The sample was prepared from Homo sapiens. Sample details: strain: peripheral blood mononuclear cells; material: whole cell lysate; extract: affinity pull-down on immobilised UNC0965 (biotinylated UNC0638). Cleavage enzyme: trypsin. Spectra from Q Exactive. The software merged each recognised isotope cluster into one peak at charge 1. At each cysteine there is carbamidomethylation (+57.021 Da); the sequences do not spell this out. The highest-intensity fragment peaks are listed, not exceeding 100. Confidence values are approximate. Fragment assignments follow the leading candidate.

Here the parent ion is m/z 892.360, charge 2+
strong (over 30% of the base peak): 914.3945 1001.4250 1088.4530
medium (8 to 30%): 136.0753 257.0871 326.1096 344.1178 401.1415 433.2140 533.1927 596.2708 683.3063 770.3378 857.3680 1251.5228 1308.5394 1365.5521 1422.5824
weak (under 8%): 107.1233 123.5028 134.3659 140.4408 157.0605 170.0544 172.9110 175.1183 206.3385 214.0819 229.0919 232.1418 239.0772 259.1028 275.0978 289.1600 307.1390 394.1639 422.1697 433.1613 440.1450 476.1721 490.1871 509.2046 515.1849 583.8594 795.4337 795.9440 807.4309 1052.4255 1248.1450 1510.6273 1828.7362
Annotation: 175.12 [y1 +R], 232.14 [y2 +G], 289.16 [y3 +G], 433.21 [y5 +GS], 596.27 [y6 +Y], 683.31 [y7 +S], 770.34 [y8 +S], 857.37 [y9 +S], 914.39 [y10 +G], 1001.43 [y11 +S], 1088.45 [y12 +S], 1251.52 [y13 +Y], 1308.54 [y14 +G], 1365.55 [y15 +G], 1422.58 [y16 +G], 275.10 [b3 +[+43.0058]-GSS], 476.17 [b6 +SGG], 533.19 [b7 +G], 170.05 [b2-H2O], 257.09 [b3-H2O], 344.12 [b4-H2O], 401.14 [b5-H2O], 515.18 [b7-H2O], 259.10 [int. SGGG], 136.08 [Y immonium]
Putative peptide: [+43.0058]-GSSSGGGYSSGSSSYGSGGR (likely)
Measured neutral mass: 1782.705 Da